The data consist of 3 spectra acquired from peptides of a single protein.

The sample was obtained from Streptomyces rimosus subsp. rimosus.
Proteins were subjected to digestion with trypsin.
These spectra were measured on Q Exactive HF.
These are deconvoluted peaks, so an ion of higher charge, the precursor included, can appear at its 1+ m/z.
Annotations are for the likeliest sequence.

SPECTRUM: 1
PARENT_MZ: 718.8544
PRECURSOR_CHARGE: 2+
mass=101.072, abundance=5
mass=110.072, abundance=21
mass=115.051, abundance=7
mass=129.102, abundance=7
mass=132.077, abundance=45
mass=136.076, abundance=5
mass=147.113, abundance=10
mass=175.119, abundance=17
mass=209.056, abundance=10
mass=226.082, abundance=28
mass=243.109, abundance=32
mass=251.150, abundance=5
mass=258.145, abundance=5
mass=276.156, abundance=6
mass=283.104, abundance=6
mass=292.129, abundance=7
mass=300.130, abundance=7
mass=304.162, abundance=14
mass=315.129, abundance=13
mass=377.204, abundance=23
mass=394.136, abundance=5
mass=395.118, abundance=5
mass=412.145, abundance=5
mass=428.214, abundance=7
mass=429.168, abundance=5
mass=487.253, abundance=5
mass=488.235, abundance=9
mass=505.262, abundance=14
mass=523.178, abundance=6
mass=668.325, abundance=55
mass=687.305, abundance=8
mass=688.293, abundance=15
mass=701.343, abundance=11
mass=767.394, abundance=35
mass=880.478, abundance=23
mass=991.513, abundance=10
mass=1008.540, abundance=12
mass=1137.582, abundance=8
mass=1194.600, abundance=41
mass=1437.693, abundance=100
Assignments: {"y1": 147.113, "y2": 276.156, "y3": 377.204, "y4": 505.262, "y5": 668.325, "y6": 767.394, "y7": 880.478, "y8": 1008.540, "y9": 1137.582, "y10": 1194.600, "b2": 243.109, "b3": 300.130, "b4": 429.168, "y1-H2O": 129.102, "y2-H2O": 258.145, "y4-H2O": 487.253, "y4-NH3": 488.235, "y8-NH3": 991.513, "b2-NH3": 226.082, "b3-NH3": 283.104, "b4-NH3": 412.145, "internal YQ": 292.129, "internal QGE": 315.129, "internal GEQL": 428.214, "imm. Q": 101.072, "imm. Y": 136.076}
Possible sequences:
* NQGEQLVYQTEK [99%]

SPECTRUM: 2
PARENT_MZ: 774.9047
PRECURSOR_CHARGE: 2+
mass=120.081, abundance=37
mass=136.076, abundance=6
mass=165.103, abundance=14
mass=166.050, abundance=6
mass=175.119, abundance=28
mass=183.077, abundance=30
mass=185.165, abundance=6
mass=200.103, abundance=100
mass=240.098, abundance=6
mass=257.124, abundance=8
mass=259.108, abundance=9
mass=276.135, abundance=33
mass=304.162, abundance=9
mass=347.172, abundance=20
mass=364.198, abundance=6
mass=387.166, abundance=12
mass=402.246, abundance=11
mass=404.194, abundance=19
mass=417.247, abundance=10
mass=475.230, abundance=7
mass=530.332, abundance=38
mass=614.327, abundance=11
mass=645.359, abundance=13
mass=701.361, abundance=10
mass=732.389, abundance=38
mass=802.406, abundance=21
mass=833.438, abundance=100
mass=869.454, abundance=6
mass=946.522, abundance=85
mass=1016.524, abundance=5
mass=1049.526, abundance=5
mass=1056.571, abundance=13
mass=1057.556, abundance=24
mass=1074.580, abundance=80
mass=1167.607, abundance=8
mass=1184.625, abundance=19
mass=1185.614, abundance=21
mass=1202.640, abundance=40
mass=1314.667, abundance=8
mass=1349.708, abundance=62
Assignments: {"y1": 175.119, "y2": 304.162, "y3": 417.247, "y4": 530.332, "y5": 645.359, "y6": 732.389, "y7": 833.438, "y8": 946.522, "y9": 1074.580, "y10": 1202.640, "y11": 1349.708, "b2": 200.103, "b3": 347.172, "b4": 475.230, "y9-H2O": 1056.571, "y9-NH3": 1057.556, "y10-H2O": 1184.625, "y10-NH3": 1185.614, "b2-NH3": 183.077, "internal QQ": 257.124, "internal QF": 276.135, "internal QFQ": 404.194, "imm. F": 120.081}
Possible sequences:
* AQFQQLTSDLLER [99%]

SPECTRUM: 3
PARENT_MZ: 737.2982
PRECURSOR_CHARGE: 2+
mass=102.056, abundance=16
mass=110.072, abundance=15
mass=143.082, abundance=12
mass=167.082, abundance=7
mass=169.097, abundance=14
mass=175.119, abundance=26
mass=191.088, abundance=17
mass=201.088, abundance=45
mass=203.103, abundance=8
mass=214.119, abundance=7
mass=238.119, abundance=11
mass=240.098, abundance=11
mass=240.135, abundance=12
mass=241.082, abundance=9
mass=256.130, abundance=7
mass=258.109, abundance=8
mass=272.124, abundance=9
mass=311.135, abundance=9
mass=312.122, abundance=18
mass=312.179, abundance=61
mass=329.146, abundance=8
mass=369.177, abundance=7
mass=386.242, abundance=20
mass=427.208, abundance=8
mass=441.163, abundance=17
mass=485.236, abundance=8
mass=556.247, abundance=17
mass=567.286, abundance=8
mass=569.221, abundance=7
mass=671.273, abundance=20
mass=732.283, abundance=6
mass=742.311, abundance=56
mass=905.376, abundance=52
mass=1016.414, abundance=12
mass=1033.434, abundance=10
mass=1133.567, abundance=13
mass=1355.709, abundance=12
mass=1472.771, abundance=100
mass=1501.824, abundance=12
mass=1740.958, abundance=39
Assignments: {"y1": 175.119, "y2": 312.179, "y3": 427.208, "y4": 556.247, "y5": 671.273, "y6": 742.311, "y7": 905.376, "y8": 1033.434, "b2": 241.082, "b3": 312.122, "b4": 441.163, "b5": 569.221, "b6": 732.283, "y8-NH3": 1016.414, "internal EA": 201.088, "internal EQ-H2O": 240.098, "internal EQ": 258.109, "internal AEQ-H2O": 311.135, "internal AEQ": 329.146, "imm. E": 102.056, "imm. H": 110.072}
Possible sequences:
* [Gln->pyro-Glu]-QEAEQYADEDHR [99%]

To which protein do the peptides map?
Chaperone protein DnaK (dnaK1, A0ABY3Z805).

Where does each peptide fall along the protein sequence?
AQFQQLTSDLLER (273-285), QEAEQYADEDHR (488-499), NQGEQLVYQTEK (508-519).

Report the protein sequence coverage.
6% of the protein: 37 of 620 residues.